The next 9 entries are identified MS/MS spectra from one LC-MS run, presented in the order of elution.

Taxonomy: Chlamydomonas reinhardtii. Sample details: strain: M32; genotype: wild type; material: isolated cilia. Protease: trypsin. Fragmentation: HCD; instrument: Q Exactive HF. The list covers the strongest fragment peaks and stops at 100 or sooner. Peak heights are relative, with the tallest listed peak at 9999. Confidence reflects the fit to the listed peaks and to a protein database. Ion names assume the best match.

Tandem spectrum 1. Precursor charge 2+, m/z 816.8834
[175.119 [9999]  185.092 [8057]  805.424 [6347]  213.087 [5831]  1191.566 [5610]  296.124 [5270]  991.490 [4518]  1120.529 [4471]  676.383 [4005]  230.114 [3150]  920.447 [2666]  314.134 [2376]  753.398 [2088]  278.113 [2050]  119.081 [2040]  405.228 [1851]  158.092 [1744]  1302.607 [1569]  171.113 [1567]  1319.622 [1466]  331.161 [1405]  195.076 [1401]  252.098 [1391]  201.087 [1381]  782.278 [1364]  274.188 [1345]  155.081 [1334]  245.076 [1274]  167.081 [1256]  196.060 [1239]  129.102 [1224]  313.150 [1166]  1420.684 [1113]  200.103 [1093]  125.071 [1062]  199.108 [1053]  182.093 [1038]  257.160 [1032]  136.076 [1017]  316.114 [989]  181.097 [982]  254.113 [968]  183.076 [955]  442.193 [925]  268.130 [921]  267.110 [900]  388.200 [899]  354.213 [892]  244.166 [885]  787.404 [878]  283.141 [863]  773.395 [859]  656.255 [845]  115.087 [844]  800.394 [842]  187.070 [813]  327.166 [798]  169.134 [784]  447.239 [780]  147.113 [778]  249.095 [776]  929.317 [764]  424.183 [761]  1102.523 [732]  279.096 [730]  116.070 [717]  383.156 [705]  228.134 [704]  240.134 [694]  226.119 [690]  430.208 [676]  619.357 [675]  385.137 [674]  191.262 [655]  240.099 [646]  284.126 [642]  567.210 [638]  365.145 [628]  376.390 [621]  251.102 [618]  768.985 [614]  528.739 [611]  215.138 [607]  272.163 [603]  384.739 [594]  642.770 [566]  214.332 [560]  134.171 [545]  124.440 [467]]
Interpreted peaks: y1 at 175.119, y2 at 274.188, y3 at 405.228, y5 at 619.357, y6 at 676.383, y7 at 805.424, y8 at 920.447, y9 at 991.490, y10 at 1120.529, y11 at 1191.566, y12 at 1319.622, y13 at 1420.684, b2 at 213.087, b3 at 314.134, b4 at 442.193, y1-NH3 at 158.092, y2-NH3 at 257.160, y3-NH3 at 388.200, y7-H2O at 787.404, y10-H2O at 1102.523, y12-NH3 at 1302.607, b2-H2O at 195.076, b3-H2O at 296.124, b4-H2O at 424.183, a2 at 185.092, int(PT-CO) at 171.113, int(PT-H2O) at 181.097, int(AE-H2O) at 183.076, int(AD) at 187.070, int(PT) at 199.108, int(QA) at 200.103, int(AE) at 201.087, int(TI) at 215.138, int(TQ) at 230.114, int(DE) at 245.076, int(EAD) at 316.114, int(PTQ) at 327.166
Match: DPTQAEADEGTIMVR
ID confidence: 0.99
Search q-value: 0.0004
Protein's organism: Chlamydomonas reinhardtii

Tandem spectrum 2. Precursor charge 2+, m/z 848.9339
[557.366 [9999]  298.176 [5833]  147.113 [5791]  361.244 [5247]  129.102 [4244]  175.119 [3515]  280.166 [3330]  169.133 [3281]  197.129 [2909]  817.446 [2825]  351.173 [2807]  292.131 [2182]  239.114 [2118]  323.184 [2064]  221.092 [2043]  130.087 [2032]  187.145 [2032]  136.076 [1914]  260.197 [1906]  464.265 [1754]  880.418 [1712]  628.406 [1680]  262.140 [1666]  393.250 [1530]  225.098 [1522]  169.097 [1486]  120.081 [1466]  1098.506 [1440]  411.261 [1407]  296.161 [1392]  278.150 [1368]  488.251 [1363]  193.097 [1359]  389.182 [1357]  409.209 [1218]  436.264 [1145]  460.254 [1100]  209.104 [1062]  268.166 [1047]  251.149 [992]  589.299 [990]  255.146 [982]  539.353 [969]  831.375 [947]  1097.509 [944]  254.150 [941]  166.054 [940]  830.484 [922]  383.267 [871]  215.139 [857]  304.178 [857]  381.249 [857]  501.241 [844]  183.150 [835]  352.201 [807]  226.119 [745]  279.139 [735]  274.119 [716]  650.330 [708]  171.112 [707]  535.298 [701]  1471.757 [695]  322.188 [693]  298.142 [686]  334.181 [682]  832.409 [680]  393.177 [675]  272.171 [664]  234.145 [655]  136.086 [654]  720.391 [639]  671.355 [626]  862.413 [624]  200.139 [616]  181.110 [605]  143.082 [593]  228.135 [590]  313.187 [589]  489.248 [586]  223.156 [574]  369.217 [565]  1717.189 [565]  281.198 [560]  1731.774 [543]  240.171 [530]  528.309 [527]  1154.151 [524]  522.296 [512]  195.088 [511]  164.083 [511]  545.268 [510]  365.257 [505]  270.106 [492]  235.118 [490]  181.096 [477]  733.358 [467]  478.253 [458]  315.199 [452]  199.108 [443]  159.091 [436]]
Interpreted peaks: y1 at 147.113, y2 at 262.140, y3 at 409.209, y4 at 522.296, y6 at 720.391, y7 at 817.446, b2 at 143.082, b4 at 351.173, b5 at 464.265, b6 at 535.298, b7 at 650.330, b9 at 880.418, y1-H2O at 129.102, y1-NH3 at 130.087, b8-H2O at 733.358, b9-H2O at 862.413, a4 at 323.184, a5 at 436.264, imm F at 120.081
Match: AAAHLADTEPPTIFDK
ID confidence: 0.99
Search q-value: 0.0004
Protein's organism: Chlamydomonas reinhardtii

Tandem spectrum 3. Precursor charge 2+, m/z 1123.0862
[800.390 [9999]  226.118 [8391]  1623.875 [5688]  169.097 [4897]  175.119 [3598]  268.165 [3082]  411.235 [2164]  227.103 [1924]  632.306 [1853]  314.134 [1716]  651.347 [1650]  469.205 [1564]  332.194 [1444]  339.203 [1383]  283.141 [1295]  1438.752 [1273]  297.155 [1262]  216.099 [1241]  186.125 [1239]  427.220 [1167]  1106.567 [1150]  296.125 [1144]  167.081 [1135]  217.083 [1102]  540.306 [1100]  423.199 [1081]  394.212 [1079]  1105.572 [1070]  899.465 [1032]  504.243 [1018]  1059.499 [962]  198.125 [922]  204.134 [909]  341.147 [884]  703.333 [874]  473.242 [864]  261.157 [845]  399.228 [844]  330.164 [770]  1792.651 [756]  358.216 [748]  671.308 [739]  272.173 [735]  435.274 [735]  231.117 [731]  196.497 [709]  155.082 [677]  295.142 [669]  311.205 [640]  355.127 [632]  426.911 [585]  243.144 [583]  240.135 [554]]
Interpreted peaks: y2 at 204.134, y3 at 261.157, y4 at 332.194, y6 at 504.243, y8 at 632.306, y9 at 703.333, y10 at 800.390, y11 at 899.465, y16 at 1438.752, b4 at 341.147, b5 at 469.205, y2-H2O at 186.125, y3-H2O at 243.144, a3 at 216.099, int(PAG) at 226.118, int(PAV) at 268.165, int(PES-H2O) at 296.125, int(APQ) at 297.155, int(PES) at 314.134, int(ESI) at 330.164, int(PAVA) at 339.203, int(APQP) at 394.212, int(PESI) at 427.220, int(PESIL) at 540.306
Match: GDAPQPAVAPESILVPAGAGDAGGK
ID confidence: 0.90
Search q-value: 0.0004

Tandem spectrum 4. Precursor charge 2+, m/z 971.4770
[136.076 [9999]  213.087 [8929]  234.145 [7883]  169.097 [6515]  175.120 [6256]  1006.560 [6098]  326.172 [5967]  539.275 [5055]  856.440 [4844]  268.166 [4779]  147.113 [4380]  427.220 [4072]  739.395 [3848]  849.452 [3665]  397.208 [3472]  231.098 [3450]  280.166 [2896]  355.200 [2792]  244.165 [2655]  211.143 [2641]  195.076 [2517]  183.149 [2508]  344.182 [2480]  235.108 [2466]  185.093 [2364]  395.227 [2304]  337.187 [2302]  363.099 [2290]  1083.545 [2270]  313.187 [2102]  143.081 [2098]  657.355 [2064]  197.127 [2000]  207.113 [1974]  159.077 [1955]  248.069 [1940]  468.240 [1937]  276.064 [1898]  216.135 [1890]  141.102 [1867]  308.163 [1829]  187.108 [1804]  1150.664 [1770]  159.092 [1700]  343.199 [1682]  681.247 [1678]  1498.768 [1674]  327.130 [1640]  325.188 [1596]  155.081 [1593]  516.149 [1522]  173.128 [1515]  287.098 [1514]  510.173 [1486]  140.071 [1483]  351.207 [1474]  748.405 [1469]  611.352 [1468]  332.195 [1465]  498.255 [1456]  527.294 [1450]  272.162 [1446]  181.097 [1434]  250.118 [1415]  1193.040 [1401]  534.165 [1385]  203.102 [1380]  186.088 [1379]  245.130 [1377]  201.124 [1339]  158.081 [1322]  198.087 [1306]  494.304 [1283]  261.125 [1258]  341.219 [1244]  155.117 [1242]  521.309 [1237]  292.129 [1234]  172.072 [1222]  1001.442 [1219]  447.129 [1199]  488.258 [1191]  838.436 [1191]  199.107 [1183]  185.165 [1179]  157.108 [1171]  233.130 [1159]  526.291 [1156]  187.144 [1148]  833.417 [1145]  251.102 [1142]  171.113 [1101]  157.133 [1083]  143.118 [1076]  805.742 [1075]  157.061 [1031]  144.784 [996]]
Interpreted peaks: y1 at 147.113, y2 at 234.145, y3 at 397.208, y4 at 468.240, y5 at 539.275, y7 at 739.395, y10 at 1006.560, b2 at 143.081, y2-H2O at 216.135, int(GLP) at 268.166, int(SIA) at 272.162, int(DNG) at 287.098, int(SIAA) at 343.199, int(PAVS) at 355.200, int(SC[+57.0215]D) at 363.099, int(C[+57.0215]DNG) at 447.129, imm Y at 136.076
Match: AAFSC[+57.0215]DNGLPAVSIAAYSK
ID confidence: 0.90
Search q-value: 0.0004
Protein's organism: Chlamydomonas reinhardtii

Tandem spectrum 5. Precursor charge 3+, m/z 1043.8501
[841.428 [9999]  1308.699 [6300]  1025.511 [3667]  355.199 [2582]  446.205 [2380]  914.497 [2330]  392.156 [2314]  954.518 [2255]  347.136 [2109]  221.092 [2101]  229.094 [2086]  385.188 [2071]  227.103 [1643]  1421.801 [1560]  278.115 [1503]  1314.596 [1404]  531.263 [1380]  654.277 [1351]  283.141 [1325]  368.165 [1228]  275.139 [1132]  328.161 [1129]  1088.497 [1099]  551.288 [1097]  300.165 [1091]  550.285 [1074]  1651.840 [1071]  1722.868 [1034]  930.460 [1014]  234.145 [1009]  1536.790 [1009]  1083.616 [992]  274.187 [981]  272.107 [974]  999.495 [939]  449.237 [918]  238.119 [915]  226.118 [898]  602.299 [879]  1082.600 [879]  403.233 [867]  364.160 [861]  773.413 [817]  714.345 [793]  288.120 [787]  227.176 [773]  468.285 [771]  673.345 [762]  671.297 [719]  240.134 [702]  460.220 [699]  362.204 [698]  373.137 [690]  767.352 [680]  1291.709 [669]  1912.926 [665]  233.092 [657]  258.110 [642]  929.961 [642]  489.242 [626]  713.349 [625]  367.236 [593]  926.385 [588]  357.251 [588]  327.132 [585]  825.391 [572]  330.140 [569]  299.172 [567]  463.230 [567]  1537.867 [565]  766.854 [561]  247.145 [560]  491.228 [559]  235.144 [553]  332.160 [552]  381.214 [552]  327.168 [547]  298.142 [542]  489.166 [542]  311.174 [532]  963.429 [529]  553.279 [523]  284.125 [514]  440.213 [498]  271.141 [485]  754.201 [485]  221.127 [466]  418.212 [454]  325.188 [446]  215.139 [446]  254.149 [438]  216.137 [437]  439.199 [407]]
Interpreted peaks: y7 at 531.263, y8 at 602.299, y9 at 673.345, y11 at 841.428, y12 at 954.518, y13 at 1082.600, y15 at 1308.699, y16 at 1421.801, y17 at 1536.790, y18 at 1651.840, y19 at 1722.868, b2 at 221.092, b3 at 278.115, b4 at 392.156, b5 at 491.228, b21++ at 1088.497, b9-H2O at 930.460, a4 at 364.160, a5 at 463.230, int(GGN) at 229.094, int(PAA) at 240.134, int(ADA) at 258.110, int(GNV) at 271.141, int(TAD) at 288.120, int(PAAA) at 311.174, int(GGNV) at 328.161, int(PEK) at 355.199, int(DAAD) at 373.137, int(LPEK) at 468.285
Match: YGGNVC[+57.0215]LLATTADAADDLPEKLPAAAGGGAGGR
ID confidence: 0.90
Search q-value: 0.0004
Protein's organism: Chlamydomonas reinhardtii

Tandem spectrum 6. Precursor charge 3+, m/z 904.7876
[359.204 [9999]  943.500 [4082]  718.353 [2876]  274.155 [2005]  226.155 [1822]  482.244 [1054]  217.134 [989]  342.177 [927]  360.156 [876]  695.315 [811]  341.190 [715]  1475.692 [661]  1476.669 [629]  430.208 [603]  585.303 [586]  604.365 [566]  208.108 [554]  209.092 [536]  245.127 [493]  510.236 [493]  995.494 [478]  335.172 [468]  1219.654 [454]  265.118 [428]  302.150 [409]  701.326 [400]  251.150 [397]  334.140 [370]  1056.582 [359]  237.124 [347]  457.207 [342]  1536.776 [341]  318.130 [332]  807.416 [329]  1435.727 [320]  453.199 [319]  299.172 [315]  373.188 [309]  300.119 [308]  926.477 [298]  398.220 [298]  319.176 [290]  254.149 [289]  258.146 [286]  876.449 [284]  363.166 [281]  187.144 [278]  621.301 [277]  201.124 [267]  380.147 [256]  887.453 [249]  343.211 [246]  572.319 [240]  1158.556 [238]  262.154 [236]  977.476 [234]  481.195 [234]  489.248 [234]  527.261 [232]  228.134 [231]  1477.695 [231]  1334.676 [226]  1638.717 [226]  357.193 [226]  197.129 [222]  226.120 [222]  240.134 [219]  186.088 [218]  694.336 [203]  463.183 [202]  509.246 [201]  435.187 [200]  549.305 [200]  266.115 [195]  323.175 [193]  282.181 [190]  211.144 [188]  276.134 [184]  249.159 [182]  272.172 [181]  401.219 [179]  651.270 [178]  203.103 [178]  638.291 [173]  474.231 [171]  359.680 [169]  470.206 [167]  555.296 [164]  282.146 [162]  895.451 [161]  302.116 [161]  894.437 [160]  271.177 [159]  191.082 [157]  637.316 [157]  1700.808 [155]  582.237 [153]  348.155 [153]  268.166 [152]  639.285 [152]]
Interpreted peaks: y2 at 262.154, y3 at 359.204, y4 at 474.231, y5 at 621.301, y6 at 718.353, y6++ at 359.680, y8 at 943.500, y9 at 1056.582, y10 at 1219.654, y11 at 1334.676, y12 at 1435.727, y13 at 1536.776, b2 at 226.120, b5 at 527.261, y2-NH3 at 245.127, y3-H2O at 341.190, y3-NH3 at 342.177, y4-NH3 at 457.207, y5-H2O++ at 302.150, y6-NH3 at 701.326, y8-NH3 at 926.477, b2-H2O at 208.108, b2-NH3 at 209.092, b3-NH3 at 266.115, b4-NH3 at 363.166, b5-H2O at 509.246, b5-NH3 at 510.236, b6-H2O at 637.316, b6-NH3 at 638.291, b7-H2O at 694.336, b7-NH3 at 695.315, b8-H2O at 807.416, b10-H2O at 995.494, b11-H2O at 1158.556, b14-H2O at 1475.692, b14-NH3 at 1476.669, int(QG) at 186.088, int(IS) at 201.124, int(TT) at 203.103, int(IP) at 211.144, int(PK) at 226.155, int(TY-CO) at 237.124, int(GIS-H2O) at 240.134, int(GIS) at 258.146, int(TY) at 265.118, int(FQ) at 276.134, int(QGI) at 299.172, int(DPS) at 300.119, int(TTD) at 318.130, int(PFD) at 360.156, int(PFQ) at 373.188, int(TDY) at 380.147, int(GPFQ) at 430.208, int(STYT) at 453.199, int(YTTD) at 481.195, int(PKPFD) at 585.303
Match: QPGPFQGISTYTTDYIPKPFDPSR
ID confidence: 0.99
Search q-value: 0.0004
Protein's organism: Chlamydomonas reinhardtii

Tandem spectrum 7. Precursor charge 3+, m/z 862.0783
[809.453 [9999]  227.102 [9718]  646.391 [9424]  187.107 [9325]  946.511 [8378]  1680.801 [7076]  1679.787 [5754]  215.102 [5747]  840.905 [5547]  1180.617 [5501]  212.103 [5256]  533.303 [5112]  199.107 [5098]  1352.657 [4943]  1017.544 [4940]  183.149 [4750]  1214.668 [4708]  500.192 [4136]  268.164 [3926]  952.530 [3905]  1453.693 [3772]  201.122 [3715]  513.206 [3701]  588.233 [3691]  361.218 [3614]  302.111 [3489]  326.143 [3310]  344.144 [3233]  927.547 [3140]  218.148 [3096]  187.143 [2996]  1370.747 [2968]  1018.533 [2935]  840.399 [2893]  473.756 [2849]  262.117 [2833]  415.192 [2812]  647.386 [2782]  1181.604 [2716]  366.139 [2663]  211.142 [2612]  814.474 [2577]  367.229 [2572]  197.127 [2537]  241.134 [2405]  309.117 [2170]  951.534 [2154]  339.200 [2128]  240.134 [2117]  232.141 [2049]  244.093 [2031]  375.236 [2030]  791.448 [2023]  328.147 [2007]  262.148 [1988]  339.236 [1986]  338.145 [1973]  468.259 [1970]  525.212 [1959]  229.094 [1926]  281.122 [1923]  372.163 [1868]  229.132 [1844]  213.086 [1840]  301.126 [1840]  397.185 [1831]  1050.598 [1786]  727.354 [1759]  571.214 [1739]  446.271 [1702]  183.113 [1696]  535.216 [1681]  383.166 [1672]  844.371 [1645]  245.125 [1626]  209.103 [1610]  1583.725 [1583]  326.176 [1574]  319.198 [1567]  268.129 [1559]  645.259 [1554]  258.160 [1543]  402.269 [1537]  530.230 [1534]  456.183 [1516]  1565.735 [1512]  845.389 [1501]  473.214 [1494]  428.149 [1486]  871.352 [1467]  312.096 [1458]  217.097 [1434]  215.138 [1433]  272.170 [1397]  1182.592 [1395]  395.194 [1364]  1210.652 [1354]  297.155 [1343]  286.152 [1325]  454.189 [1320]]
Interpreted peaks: y2 at 262.148, y3 at 375.236, y4 at 446.271, y5 at 533.303, y6 at 646.391, y7 at 809.453, y8 at 946.511, y8++ at 473.756, y9 at 1017.544, y10 at 1180.617, y12 at 1352.657, y13 at 1453.693, y13++ at 727.354, y15 at 1679.787, y15++ at 840.399, b6 at 530.230, y2-NH3 at 245.125, y7-H2O at 791.448, y14-NH3 at 1565.735, b6-NH3 at 513.206, int(GPG) at 212.103, int(GGN) at 229.094, int(PGGN) at 326.143, int(PET) at 328.147, int(YAH) at 372.163, int(PGGNF) at 473.214, y15++ M+1 at 840.905, y15 M+1 at 1680.801
Match: FGPGGNFDLPETGDYAHYLSALSR
ID confidence: 0.99
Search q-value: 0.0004
Protein's organism: Chlamydomonas reinhardtii

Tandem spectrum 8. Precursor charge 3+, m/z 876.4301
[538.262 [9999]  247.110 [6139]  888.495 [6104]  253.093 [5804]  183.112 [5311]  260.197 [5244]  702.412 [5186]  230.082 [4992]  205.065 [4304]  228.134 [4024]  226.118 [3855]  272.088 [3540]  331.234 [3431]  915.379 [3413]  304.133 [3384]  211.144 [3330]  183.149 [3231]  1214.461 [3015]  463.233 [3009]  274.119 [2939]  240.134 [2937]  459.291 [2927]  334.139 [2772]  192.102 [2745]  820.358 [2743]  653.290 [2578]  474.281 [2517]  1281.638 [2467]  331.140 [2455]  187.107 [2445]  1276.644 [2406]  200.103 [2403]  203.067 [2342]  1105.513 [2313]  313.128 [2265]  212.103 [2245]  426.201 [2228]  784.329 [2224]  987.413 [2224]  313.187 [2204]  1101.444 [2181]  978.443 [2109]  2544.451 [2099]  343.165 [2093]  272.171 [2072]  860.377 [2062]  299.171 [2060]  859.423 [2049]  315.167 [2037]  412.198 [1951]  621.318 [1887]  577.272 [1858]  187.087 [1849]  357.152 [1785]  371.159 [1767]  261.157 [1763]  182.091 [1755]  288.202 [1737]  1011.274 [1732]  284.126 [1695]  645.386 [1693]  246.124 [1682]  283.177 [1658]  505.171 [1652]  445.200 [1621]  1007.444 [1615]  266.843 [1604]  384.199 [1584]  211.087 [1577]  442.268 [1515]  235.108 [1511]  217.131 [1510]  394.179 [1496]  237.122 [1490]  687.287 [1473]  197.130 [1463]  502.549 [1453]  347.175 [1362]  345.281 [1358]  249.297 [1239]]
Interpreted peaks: y2 at 260.197, y3 at 331.234, y4 at 459.291, y6 at 645.386, y7 at 702.412, y8 at 888.495, y12 at 1276.644, b2 at 247.110, b3 at 304.133, y4-NH3 at 442.268, b2-CH4SO at 183.112, b3-CH4SO at 240.134, b4-H2O at 357.152
Match: VM[+15.9949]GADNPLHDWVSDSVWGSVQALK
ID confidence: 0.90
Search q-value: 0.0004

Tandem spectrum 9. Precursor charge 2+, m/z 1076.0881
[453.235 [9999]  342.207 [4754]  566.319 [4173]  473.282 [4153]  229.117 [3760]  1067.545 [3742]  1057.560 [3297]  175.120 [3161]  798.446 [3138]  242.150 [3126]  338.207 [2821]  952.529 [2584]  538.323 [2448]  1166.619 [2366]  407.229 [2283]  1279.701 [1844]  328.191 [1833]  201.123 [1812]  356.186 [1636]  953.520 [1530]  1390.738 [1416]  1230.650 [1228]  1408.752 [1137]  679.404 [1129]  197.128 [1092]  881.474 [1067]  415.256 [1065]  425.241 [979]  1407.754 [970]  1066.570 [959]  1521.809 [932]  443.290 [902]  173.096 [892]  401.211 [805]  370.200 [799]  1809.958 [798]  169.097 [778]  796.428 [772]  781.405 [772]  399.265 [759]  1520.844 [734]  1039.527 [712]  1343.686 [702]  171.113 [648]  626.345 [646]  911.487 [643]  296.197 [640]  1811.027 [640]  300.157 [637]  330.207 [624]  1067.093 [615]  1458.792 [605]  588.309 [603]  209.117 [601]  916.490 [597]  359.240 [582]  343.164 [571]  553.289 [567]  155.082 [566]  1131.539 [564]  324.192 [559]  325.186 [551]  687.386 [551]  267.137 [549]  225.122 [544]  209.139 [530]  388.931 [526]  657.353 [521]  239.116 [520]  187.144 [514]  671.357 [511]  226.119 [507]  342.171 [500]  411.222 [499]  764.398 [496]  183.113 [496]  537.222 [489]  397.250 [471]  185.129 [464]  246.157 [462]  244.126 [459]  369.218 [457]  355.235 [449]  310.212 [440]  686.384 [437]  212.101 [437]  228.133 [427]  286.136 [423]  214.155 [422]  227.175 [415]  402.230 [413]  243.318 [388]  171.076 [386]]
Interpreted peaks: y1 at 175.120, y2 at 246.157, y3 at 359.240, y4 at 473.282, y5 at 588.309, y7 at 798.446, b2 at 242.150, b3 at 355.235, b2-NH3 at 225.122, b3-NH3 at 338.207, b4-NH3 at 453.235, b5-NH3 at 566.319, b6-NH3 at 679.404, a2 at 214.155, precursor-H2O++ at 1067.093
Match: QLLDIIQLVDAMPLDNLAR
ID confidence: 0.90
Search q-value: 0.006
Protein's organism: Chlamydomonas reinhardtii